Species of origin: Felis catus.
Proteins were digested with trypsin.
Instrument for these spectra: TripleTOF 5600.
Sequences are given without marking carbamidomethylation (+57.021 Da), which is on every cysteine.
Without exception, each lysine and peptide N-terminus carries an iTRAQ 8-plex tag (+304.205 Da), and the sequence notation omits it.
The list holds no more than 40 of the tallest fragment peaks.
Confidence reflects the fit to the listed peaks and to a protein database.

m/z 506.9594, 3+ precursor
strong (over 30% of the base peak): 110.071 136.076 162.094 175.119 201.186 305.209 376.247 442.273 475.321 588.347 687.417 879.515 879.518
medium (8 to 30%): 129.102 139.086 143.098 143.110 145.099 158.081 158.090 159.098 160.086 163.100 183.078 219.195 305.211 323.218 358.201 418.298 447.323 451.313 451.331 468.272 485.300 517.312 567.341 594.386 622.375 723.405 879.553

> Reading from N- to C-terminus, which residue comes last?
It is arginine (R).

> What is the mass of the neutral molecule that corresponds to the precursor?
Subtract 1.00728 from the m/z and multiply the result by 3: 1517.856 Da.

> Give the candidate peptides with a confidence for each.
#1 HFGSVVAQTIR: very strong

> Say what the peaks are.
Imm-H 110.071
y1 175.119
b1 442.273
y6 687.417
y5 588.347
y4 517.312

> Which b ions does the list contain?
b1.

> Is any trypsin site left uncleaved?
No missed cleavages.

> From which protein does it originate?
UBX domain-containing protein (FAF1, A0ABI7YLA8), residues 431 to 441.